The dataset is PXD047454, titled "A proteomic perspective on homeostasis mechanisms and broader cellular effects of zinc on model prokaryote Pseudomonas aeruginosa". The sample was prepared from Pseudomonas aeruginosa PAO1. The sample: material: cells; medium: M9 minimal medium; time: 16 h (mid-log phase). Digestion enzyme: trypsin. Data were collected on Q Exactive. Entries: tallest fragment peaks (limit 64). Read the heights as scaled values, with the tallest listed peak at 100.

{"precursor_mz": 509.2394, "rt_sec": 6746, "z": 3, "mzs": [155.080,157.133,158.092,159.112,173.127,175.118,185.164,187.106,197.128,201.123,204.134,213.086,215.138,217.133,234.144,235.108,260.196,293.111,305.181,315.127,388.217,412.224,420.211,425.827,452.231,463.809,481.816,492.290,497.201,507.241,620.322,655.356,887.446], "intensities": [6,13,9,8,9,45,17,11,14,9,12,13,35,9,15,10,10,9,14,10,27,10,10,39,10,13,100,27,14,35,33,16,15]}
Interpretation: EANEAYEVLSDASK, probability 90%
Modifications: none | Chemical formula: C64H100N16O27 | Calculated mass: 1524.6944 Da | Precursor error: +1.3 ppm | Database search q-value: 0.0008 | Residues whose order the peaks leave open: E1-N3, E4-V8, S13-K14
Fragment matches:
ion	m/z
y2	234.144
y3	305.181
b3	315.127
y4	420.211
b5-H2O	497.201
y5	507.241
y6	620.322